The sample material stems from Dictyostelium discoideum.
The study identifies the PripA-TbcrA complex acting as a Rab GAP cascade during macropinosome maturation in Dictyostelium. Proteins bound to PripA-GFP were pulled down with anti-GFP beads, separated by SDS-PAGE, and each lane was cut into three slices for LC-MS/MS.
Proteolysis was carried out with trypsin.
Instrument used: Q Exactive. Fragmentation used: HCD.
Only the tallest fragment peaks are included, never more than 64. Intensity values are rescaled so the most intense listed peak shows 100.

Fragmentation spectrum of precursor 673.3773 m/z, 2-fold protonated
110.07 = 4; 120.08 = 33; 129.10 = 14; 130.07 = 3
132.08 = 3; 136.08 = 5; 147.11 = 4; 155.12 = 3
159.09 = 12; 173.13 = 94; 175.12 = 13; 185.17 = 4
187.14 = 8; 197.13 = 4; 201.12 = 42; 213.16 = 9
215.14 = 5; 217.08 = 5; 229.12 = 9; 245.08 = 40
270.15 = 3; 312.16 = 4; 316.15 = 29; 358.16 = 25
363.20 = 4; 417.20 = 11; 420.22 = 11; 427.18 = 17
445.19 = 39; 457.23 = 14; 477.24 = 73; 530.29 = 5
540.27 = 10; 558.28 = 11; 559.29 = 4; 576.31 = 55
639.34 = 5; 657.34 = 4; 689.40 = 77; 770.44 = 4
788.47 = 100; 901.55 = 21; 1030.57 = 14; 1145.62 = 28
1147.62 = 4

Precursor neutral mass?
The calculation (m/z − 1.00728) × 2 returns 1344.740 Da.

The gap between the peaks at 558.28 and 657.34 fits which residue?
Here the gap is 99.06, a match for valine (V) with its residue mass of 99.07.

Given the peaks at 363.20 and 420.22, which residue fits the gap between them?
The gap comes to 57.02. The residue that fits is glycine (G), residue mass 57.02.

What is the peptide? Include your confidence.
1. SIDEIVLVGGSTR [99%]

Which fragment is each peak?
173.13: a2
175.12: y1
185.17: IV-28 internal
201.12: b2
213.16: IV internal
217.08: DE-28 internal
229.12: ID internal
245.08: DE internal
316.15: b3
358.16: IDE internal
363.20: y3
417.20: a4
420.22: y4
427.18: b4-18
445.19: b4
457.23: DEIV internal
477.24: y5
530.29: a5
540.27: b5-18
558.28: b5
559.29: y6-17
576.31: y6
639.34: b6-18
657.34: b6
689.40: y7
788.47: y8
901.55: y9
1145.62: y11